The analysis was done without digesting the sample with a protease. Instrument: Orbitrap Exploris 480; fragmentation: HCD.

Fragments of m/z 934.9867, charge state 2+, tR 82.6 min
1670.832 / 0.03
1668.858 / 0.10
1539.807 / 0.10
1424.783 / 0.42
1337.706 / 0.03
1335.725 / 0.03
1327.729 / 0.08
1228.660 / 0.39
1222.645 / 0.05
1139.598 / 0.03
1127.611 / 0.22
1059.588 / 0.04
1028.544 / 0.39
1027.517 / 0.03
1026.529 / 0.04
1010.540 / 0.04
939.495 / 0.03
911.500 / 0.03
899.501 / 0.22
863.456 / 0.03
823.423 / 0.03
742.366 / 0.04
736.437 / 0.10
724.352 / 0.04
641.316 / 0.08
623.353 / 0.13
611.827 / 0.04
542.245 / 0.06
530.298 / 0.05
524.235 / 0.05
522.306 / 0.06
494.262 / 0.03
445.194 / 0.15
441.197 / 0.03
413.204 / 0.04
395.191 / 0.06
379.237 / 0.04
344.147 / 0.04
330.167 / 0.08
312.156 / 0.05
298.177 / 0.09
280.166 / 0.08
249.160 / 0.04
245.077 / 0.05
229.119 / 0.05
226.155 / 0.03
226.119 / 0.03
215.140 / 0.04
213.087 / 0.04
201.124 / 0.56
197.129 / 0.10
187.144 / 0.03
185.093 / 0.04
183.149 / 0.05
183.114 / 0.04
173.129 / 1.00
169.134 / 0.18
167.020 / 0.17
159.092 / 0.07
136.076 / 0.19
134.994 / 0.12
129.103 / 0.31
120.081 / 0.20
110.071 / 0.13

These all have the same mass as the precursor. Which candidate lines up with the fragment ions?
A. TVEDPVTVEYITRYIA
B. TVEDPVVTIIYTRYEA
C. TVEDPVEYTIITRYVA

Selected: A, TVEDPVTVEYITRYIA.

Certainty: high, 99%
Explained peaks: 173.129 a2; 201.124 b2; 1424.783 y12; 1228.660 y10; 1028.544 y8; 899.501 y7; 1127.611 y9; 136.076 immonium Y; 169.134 internal-PV-CO; 445.194 b4; 623.353 y5; 1668.858 y14; 197.129 internal-PV; 736.437 y6; 1539.807 y13; 298.177 internal-PVT; 330.167 b3; 1327.729 y11; 641.316 b6; 280.166 internal-PVT-H2O; 542.245 b5; 522.306 y4; 524.235 b5-H2O; 245.077 internal-ED; 312.156 b3-H2O; 229.119 internal-VE; 213.087 internal-DP; 344.147 internal-VED; 742.366 b7; 183.114 b2-H2O; 724.352 b7-H2O; 185.093 internal-DP-CO; 215.140 internal-IT; 1010.540 y8-H2O; 413.204 internal-DPVT; 823.423 b8-H2O; 441.197 internal-VEDP; 187.144 internal-IT-CO